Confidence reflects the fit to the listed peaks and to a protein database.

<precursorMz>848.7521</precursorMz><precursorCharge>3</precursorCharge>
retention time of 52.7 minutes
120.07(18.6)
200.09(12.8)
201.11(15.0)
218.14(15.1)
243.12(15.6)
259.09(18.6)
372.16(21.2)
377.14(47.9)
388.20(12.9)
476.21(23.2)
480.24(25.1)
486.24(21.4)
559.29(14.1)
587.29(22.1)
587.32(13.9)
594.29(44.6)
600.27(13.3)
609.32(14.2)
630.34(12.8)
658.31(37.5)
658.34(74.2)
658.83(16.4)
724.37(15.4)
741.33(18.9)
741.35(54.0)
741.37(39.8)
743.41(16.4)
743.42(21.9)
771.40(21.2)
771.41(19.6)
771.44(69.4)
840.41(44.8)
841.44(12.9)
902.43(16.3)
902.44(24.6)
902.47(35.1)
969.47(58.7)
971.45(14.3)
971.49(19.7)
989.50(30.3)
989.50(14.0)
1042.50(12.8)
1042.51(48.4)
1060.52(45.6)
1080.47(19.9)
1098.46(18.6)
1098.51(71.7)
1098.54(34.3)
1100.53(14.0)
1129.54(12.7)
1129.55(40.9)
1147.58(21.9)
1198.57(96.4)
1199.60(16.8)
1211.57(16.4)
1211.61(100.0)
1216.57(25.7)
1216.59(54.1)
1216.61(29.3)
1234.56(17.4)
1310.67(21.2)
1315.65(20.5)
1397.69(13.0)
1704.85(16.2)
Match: AQLHHAIMSASSVIEEVFNDFAK 0.99
PTMs: none | Formula: C113H174N30O35S | Monoisotopic mass: 2543.2479 Da | Error: -5.3 ppm | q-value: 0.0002 | Measured neutral mass: 2543.234 Da | Order not shown by the fragments: A1-A6, D20-A22
Assignments:
ion	m/z
y4	480.24
y5	594.29
y6	741.35
y7	840.41
y8	969.47
y9	1098.51
y10	1211.61
y11	1310.67
y12	1397.69
b6	658.34
b7	771.44
b8	902.47
b9	989.50
b10	1060.52
b11	1147.58
b16	1704.85
b17^2	902.44
b22^2	1199.60
b9-H2O	971.49
b9-H2O^2	486.24
b10-H2O	1042.51
b11-H2O	1129.55
b12-H2O	1216.59
b13-H2O	1315.65
b13-NH3^2	658.83
int(FND)	377.14
int(VFND)	476.21

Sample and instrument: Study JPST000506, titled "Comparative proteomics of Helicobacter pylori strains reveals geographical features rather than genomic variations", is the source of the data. The sample was digested using trypsin.